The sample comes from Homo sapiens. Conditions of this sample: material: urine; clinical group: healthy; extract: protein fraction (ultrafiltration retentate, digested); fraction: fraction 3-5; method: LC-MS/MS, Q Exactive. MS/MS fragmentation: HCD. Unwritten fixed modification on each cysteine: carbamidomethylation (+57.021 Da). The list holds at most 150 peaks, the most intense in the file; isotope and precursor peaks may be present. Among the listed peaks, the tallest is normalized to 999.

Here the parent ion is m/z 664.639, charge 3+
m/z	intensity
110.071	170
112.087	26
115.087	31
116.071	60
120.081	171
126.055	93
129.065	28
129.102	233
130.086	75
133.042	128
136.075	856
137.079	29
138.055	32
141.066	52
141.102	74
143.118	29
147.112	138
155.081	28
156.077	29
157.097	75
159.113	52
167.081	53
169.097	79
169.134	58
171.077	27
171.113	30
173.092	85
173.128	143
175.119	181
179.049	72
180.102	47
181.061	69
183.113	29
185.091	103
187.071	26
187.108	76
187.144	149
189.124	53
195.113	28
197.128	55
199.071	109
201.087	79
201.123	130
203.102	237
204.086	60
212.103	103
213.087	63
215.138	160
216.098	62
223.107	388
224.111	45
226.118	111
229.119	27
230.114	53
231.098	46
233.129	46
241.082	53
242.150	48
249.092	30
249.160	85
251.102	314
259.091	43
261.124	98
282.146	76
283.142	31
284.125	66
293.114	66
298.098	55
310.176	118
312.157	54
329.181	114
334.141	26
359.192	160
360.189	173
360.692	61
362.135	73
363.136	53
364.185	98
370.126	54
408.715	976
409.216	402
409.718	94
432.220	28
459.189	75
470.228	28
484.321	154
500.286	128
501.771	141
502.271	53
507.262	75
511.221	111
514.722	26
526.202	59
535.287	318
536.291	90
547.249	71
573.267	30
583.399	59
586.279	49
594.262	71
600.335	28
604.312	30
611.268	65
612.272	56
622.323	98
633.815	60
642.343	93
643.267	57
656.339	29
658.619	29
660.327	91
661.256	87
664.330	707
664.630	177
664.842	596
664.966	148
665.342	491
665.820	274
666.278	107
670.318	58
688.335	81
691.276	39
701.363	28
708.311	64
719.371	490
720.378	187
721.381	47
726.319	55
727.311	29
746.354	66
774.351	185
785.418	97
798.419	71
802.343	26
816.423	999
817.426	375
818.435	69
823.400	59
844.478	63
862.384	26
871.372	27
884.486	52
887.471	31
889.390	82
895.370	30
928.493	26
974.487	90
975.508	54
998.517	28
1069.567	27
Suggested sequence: SYLM(ox)TNYESAPPSPQYK
Estimated probability: 0.99
Modified residues: oxidation on M4 | Calculated monoisotopic mass: 1990.8982 Da | Bond coverage: 11 of 16 | Protein: Gamma-glutamylcyclotransferase (GGCT, O75223) | Location: 124-140 | Measured neutral mass: 1990.895 Da | Order not shown by the fragments: S1-Y2, T5-N6, Y7-E8, S9-A10, P14-Q15
Marked peaks:
y1-H2O	129.102
y1-NH3	130.086
immonium Y	136.075
immonium Y M+1	137.079
internal AP-CO	141.102
y1	147.112
internal PS-CO	157.097
internal PS-H2O	167.081
internal AP	169.097
internal PS	185.091
internal PP	195.113
internal TN	216.098
a2	223.107
a2 M+1	224.111
internal PQ	226.118
internal M(ox)T	249.092
b2	251.102
internal LM(ox)	261.124
internal PPS	282.146
internal YE	293.114
y2	310.176
y6++	360.189
y6++ M+1	360.692
b3	364.185
y7++	408.715
y7++ M+1	409.216
y7++ M+2	409.718
b4	511.221
y4	535.287
y4 M+1	536.291
internal PSPQY	573.267
b5-H2O	594.262
y5-H2O	604.312
y5	622.323
internal PPSPQY	670.318
y6-H2O	701.363
y6	719.371
y6 M+1	720.378
y6 M+2	721.381
b6	726.319
y7-H2O	798.419
y7	816.423
y7 M+1	817.426
y7 M+2	818.435
b7-H2O	871.372
y9	974.487